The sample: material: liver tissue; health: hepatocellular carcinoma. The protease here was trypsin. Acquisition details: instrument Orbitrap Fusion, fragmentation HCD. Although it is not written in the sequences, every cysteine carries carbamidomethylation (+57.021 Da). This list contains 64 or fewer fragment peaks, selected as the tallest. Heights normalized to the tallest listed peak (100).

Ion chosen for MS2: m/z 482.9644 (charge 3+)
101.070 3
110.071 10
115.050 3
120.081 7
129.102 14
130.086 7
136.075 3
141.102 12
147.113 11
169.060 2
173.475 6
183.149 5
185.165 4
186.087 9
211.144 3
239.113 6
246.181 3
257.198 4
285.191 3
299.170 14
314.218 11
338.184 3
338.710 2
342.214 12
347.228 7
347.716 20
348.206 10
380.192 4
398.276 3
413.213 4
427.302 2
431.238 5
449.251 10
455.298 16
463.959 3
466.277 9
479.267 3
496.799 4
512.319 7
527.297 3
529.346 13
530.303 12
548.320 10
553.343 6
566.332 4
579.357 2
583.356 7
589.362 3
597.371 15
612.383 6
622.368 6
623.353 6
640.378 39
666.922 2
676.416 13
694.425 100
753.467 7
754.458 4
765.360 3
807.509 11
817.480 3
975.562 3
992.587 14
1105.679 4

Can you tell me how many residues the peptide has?
The peptide has 12 residues.

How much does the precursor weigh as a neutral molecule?
By the relation M = (m/z − 1.00728) × 3, M is 1445.871 Da.

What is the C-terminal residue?
K, lysine.

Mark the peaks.
y6 at 694.425; b5 at 640.378; y6 2+ at 347.716; b3 at 455.298; y5 at 597.371; int. IGQ at 299.170; y1-H2O at 129.102; y9 at 992.587; y6-H2O at 676.416; b2 at 342.214; y1 at 147.113; a2 at 314.218; y7 at 807.509; int. PLHTV at 548.320; H immonium at 110.071; int. PLHT at 449.251; int. GQ at 186.087; y4-H2O at 466.277; y3 at 347.228; b6 at 753.467; y1-NH3 at 130.086; b4 at 512.319; y10 2+ at 553.343; b5-NH3 at 623.353; a5 at 612.383; b5-H2O at 622.368; int. HT at 239.113; int. LP-CO at 183.149; y9 2+ at 496.799; y10 at 1105.679; int. HTV at 338.184; y9-NH3 at 975.562; y2 at 246.181; int. LP at 211.144; Q immonium at 101.070; y5-H2O at 579.357; y6-H2O 2+ at 338.710; a3 at 427.302

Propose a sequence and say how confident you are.
K(gg)VIGQLPLHTVK
ID confidence: confident, 99%

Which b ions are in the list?
b2, b3, b4, b5 and b6.